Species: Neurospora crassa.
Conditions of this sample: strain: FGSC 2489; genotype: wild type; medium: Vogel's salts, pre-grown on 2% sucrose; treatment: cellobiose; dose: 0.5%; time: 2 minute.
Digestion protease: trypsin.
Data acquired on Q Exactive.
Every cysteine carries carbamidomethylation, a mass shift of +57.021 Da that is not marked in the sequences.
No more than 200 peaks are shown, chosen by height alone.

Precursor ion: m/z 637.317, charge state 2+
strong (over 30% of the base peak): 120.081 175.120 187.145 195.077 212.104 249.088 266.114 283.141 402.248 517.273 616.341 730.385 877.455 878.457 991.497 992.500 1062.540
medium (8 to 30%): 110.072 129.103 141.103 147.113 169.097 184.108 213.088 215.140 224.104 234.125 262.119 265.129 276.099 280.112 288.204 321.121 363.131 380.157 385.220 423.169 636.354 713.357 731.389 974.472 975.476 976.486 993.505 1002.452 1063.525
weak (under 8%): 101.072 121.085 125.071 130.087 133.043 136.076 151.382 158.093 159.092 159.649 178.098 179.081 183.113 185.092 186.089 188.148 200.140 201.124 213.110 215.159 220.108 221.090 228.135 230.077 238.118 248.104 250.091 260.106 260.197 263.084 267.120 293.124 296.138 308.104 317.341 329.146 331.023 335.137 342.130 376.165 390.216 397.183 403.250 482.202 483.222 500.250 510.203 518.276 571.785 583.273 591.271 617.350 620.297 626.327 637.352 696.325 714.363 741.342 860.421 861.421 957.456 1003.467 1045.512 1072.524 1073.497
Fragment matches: 175.120 y1 +R, 288.204 y2 +I, 402.248 y3 +N, 517.273 y4 +D, 616.341 y5 +V, 730.385 y6 +N, 877.455 y7 +F, 991.497 y8 +N, 1062.540 y9 +A, 212.104 b2 +NP, 283.141 b3 +A, 397.183 b4 +N, 158.093 y1-NH3, 385.220 y3-NH3, 500.250 y4-NH3, 713.357 y6-NH3, 860.421 y7-NH3, 974.472 y8-NH3, 1045.512 y9-NH3, 571.785 y10-NH3++, 195.077 b2-NH3, 265.129 b3-H2O, 266.114 b3-NH3, 380.157 b4-NH3, 184.108 a2, 141.103 PA-CO internal, 169.097 PA internal, 186.089 AN internal, 200.140 NI-CO internal, 228.135 NI internal, 230.077 DN internal, 234.125 NF-CO internal, 262.119 NF internal, 329.146 NVD internal, 376.165 NFN internal, 120.081 imm(F), 121.085 imm(F) iso1, 213.110 b2 iso1, 267.120 b3-NH3 iso1, 403.250 y3 iso1, 518.276 y4 iso1, 617.350 y5 iso1, 714.363 y6-NH3 iso1, 731.389 y6 iso1, 861.421 y7-NH3 iso1, 878.457 y7 iso1, 975.476 y8-NH3 iso1, 976.486 y8-NH3 iso2, 992.500 y8 iso1, 993.505 y8 iso2
Rank 1: NPANFNVDNIR - 99%
Modifications: none
Formula: C54H84N18O18
Calculated monoisotopic mass: 1272.6211 Da
Explained intensity: 70%
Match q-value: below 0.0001
From protein: T-complex protein 1 subunit theta (NCU07567, Q7S1Y6)
Position in protein: 193-203
Taxon: Neurospora crassa